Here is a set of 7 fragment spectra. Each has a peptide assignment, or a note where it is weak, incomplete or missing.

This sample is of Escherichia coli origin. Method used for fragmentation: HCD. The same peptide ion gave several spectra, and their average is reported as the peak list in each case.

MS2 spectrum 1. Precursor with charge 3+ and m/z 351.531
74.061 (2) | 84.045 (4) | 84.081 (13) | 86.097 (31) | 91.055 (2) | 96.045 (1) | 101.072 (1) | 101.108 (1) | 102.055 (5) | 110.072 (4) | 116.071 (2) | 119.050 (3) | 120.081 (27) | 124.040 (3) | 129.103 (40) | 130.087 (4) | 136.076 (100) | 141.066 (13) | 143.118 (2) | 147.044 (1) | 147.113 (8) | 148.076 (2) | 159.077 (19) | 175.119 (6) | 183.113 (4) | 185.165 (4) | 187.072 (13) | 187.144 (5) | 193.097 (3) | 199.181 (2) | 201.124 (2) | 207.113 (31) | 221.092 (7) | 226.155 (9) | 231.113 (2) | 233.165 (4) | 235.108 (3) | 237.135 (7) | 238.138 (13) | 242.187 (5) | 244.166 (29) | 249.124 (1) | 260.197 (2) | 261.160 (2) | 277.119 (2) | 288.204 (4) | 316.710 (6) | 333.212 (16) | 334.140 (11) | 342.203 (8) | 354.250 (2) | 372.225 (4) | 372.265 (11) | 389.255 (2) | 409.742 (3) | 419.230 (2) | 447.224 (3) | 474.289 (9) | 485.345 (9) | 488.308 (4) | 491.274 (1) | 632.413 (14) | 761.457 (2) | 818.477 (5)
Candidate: AYGEFLKPK (confident)
What each peak is:
- 147.113: y1
- 74.061: y1(2+)
- 244.166: y2
- 372.265: y3
- 485.345: y4
- 632.413: y5
- 316.710: y5(2+)
- 761.457: y6
- 818.477: y7
- 409.742: y7(2+)
- 491.274: y8(2+)
- 235.108: b2
- 129.103: y1-18
- 130.087: y1-17
- 226.155: y2-18
- 354.250: y3-18
- 372.225: y6-18(2+)
- 207.113: a2
- 159.077: GE-28 internal
- 187.072: GE internal
- 193.097: YG-28 internal
- 221.092: YG internal
- 233.165: FL-28 internal
- 242.187: LK internal
- 249.124: EF-28 internal
- 261.160: FL internal
- 277.119: EF internal
- 334.140: GEF internal
- 389.255: FLK internal
- 447.224: GEFL internal
- 84.045: imm(E-18)
- 84.081: imm(K-17)
- 86.097: imm(L/I)
- 101.108: imm(K)
- 102.055: imm(E)
- 120.081: imm(F)
- 136.076: imm(Y)

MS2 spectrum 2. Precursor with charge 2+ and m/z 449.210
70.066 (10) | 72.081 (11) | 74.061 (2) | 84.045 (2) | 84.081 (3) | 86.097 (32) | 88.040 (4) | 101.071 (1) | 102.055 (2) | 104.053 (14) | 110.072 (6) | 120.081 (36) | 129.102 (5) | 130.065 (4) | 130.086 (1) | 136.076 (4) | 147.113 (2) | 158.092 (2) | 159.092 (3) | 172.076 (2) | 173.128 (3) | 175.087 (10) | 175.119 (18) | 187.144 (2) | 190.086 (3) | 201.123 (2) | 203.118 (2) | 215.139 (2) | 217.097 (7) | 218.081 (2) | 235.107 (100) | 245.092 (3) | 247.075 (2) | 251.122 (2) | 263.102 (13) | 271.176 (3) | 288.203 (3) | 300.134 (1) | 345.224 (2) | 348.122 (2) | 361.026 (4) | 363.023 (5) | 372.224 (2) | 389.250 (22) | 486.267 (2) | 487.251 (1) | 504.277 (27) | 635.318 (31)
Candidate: DFMDTLR (confident)
What each peak is:
- 175.119: y1
- 288.203: y2
- 389.250: y3
- 504.277: y4
- 635.318: y5
- 263.102: b2
- 158.092: y1-17
- 271.176: y2-17
- 372.224: y3-17
- 486.267: y4-18
- 487.251: y4-17
- 245.092: b2-18
- 88.040: a1
- 235.107: a2
- 187.144: TL-28 internal
- 215.139: TL internal
- 247.075: MD internal
- 348.122: MDT internal
- 74.061: imm(T)
- 86.097: imm(L/I)
- 104.053: imm(M)
- 120.081: imm(F)

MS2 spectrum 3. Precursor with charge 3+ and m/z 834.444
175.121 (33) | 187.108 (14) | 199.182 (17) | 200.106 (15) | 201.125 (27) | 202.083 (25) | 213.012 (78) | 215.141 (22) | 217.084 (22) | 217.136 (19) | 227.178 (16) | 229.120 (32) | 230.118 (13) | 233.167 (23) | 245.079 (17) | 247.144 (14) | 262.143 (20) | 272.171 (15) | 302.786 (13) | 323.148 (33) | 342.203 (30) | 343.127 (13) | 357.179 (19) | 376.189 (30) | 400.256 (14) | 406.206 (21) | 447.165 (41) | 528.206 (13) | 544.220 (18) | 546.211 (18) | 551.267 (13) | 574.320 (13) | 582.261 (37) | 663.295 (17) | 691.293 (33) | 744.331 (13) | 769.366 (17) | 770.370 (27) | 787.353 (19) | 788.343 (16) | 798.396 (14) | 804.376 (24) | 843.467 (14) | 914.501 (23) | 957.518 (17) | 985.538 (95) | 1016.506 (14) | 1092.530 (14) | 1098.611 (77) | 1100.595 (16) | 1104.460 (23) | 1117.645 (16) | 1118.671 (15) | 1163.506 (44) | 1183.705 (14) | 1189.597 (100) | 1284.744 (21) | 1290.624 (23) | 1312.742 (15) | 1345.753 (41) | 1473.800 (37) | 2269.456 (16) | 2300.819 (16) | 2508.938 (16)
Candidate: ATNLRGVMAALLTPFDQQQALDK (probable)
What each peak is:
- 262.143: y2
- 574.320: y5
- 1092.530: y9
- 1189.597: y10
- 1290.624: y11
- 843.467: b8
- 914.501: b9
- 985.538: b10
- 1098.611: b11
- 1312.742: b13
- 1284.744: a13
- 744.331: PFDQQQ internal

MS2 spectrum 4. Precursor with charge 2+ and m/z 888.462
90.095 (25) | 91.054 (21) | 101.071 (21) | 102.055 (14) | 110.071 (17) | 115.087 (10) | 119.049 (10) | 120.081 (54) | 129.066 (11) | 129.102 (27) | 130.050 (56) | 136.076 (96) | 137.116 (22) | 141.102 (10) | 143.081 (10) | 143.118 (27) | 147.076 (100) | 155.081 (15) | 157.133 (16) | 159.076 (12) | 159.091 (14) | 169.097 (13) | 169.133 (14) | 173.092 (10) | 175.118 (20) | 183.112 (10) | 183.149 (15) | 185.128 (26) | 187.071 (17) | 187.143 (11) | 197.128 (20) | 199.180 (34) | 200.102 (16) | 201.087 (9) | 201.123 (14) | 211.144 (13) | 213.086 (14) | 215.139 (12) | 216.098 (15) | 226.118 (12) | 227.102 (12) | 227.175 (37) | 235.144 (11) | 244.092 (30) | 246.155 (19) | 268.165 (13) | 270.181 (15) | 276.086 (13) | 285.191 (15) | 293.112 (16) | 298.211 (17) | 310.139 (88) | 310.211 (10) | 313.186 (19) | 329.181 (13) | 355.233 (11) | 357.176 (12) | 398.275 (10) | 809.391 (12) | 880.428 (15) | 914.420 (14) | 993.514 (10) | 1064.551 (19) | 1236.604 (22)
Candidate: DAGINTDNIVALGLVYQ (probable)
What each peak is:
- 147.076: y1
- 310.139: y2
- 187.071: b2
- 244.092: b3
- 357.176: b4
- 914.420: b9
- 129.066: y1-18
- 130.050: y1-17
- 293.112: y2-17
- 159.076: a2
- 216.098: a3
- 329.181: a4
- 270.181: GLV internal
- 355.233: ALGL internal
- 101.071: imm(Q)
- 136.076: imm(Y)

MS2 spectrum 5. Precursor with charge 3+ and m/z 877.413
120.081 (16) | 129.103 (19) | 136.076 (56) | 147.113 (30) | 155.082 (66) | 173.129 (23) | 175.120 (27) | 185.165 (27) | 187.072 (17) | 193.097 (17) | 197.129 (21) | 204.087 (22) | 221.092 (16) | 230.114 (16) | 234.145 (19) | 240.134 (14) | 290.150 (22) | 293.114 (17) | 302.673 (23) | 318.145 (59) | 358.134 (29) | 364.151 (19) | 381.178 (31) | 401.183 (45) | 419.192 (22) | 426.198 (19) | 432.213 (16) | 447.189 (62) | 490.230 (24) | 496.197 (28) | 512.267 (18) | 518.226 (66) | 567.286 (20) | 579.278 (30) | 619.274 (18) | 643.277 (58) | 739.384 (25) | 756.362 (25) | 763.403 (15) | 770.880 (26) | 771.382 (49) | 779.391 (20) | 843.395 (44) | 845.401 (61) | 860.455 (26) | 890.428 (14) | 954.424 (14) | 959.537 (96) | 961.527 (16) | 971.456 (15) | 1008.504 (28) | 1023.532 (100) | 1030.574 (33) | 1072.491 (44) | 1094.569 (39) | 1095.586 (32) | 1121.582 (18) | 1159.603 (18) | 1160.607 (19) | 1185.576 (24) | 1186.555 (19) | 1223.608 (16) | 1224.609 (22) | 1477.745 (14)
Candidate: DANGINSN(+0.98)ATSASLQLTQSIFDM(+15.99)SK (possible); else DANGIN(+0.98)SNATSASLQLTQSIFDM(+15.99)SK (possible); else DAN(+0.98)GINSNATSASLQLTQSIFDM(+15.99)SK (unlikely)
What each peak is for the first candidate:
- 147.113: y1
- 234.145: y2
- 381.178: y3
- 496.197: y4
- 643.277: y5
- 756.362: y6
- 843.395: y7
- 971.456: y8
- 1072.491: y9
- 1185.576: y10
- 187.072: b2
- 358.134: b4
- 129.103: y1-18
- 364.151: y3-17
- 432.213: y4-64
- 579.278: y5-64
- 779.391: y7-64
- 954.424: y8-17
- 1008.504: y9-64
- 1121.582: y10-64
- 120.081: imm(F)

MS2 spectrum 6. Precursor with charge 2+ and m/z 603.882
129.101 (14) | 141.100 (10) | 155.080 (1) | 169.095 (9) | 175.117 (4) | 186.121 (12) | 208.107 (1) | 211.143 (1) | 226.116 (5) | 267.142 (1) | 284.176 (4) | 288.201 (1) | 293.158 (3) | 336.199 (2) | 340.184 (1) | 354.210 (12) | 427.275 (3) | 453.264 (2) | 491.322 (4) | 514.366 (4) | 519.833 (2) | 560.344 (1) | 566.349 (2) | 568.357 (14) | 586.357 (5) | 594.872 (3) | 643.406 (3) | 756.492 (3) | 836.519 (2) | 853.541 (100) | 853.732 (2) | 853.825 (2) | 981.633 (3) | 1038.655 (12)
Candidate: APGKPLELLLR (confident)
What each peak is:
- 175.117: y1
- 288.201: y2
- 514.366: y4
- 643.406: y5
- 756.492: y6
- 853.541: y7
- 427.275: y7(2+)
- 981.633: y8
- 491.322: y8(2+)
- 1038.655: y9
- 519.833: y9(2+)
- 568.357: y10(2+)
- 169.095: b2
- 226.116: b3
- 354.210: b4
- 836.519: y7-17
- 208.107: b3-18
- 336.199: b4-18
- 141.100: a2
- 594.872: parent-18(2+)
- 155.080: PG internal
- 186.121: GK internal
- 211.143: PL internal
- 340.184: PLE internal
- 453.264: PLEL internal
- 566.349: PLELL internal

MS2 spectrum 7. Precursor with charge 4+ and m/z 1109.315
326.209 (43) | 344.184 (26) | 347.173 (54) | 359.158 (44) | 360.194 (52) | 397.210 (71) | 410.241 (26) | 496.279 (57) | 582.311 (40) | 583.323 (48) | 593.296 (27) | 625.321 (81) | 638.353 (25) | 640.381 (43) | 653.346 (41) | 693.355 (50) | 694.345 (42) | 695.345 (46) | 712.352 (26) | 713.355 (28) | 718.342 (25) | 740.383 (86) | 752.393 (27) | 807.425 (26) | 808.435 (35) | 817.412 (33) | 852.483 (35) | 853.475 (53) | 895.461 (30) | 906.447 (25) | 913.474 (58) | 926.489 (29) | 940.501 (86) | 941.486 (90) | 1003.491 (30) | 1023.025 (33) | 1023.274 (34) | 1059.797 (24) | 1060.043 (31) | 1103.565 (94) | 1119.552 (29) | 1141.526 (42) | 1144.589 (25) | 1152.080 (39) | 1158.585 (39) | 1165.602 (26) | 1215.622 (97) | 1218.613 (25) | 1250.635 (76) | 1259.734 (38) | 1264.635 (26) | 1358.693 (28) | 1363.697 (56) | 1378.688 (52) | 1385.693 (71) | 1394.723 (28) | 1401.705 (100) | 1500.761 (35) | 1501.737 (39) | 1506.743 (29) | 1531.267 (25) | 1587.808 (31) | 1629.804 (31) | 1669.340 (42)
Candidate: AQFPALQDAGVYLDSAATALKPEAVVEATQQFYSLSAGNVHR (probable)
What each peak is:
- 582.311: y5
- 653.346: y6
- 740.383: y7
- 853.475: y8
- 940.501: y9
- 1103.565: y10
- 1250.635: y11
- 1378.688: y12
- 1506.743: y13
- 1152.080: y21(2+)
- 1358.693: y25(2+)
- 347.173: b3
- 1264.635: b25(2+)
- 1385.693: y26-17(2+)
- 1629.804: b16-18
- 397.210: PEAV internal
- 410.241: PALQ internal
- 496.279: PEAVV internal
- 625.321: PEAVVE internal